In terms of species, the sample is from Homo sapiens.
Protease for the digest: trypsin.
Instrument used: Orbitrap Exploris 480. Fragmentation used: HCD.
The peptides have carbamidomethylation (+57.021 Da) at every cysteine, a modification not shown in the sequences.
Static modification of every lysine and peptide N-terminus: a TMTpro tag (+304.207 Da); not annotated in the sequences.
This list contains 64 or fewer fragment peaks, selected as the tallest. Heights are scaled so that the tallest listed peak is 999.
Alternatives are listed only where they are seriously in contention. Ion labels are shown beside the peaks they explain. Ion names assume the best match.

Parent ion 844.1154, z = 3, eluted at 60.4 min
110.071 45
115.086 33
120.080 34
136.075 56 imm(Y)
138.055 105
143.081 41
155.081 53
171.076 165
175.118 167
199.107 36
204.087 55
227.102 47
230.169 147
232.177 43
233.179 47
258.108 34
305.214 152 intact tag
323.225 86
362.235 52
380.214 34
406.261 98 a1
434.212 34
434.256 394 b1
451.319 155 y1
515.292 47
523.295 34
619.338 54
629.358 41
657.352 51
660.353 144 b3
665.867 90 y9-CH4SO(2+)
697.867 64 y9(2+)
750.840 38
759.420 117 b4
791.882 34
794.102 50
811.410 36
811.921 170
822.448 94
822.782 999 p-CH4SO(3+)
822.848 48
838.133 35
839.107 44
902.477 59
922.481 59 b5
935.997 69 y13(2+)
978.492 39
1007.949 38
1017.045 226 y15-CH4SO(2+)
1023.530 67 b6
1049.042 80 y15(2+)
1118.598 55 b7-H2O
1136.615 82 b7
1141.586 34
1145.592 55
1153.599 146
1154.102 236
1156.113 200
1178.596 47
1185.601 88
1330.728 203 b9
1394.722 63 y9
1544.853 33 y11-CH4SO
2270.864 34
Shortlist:
#1 EPQ(deam)VYTLPPSREEM(ox)TK (highly likely)
#2 EPQ(deam)VYTLP(ox)PSREEMTK (less likely)
#3 EPQ(deam)VYTLPP(ox)SREEMTK (less likely)
The fragments leave the site open.
Mods: deamidation on Q3 and oxidation on M14 | Chemical formula: C99[13C]14H182N22[15N]4O36S | Theoretical neutral mass: 2529.3282 Da | Precursor mass error: -1.5 ppm | Explained intensity: 52% | Bond coverage: 8 of 15 | Neutral mass: 2529.324 Da | Order not shown by the fragments: P2-Q3, S10-T15